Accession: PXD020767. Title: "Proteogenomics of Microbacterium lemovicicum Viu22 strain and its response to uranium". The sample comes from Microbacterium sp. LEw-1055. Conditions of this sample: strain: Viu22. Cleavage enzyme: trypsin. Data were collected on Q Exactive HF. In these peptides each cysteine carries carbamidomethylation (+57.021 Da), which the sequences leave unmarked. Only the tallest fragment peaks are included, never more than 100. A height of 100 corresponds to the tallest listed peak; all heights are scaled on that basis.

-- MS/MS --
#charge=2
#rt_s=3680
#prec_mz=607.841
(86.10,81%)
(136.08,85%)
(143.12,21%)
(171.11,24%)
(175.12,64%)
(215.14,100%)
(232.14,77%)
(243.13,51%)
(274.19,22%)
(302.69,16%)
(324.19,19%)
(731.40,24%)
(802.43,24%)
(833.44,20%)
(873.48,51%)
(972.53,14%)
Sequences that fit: {"EIVAAGTLGEVR": 0.99}
PTMs: none
Chemical formula: C52H91N15O18
Calculated monoisotopic mass: 1213.6667 Da
Matched intensity: 69%
Bond coverage: 6 of 11
Measured neutral mass: 1213.667 Da
Residues whose order the peaks leave open: E1-I2, G6-E10
Labelled peaks:
  215.14 a(2)
  86.10 imm. L/I
  175.12 y(1)
  243.13 b(2)
  873.48 y(9)
  731.40 y(7)
  171.11 int(VA)
  802.43 y(8)
  274.19 y(2)
  143.12 int(VA-CO)
  324.19 b(3)-H2O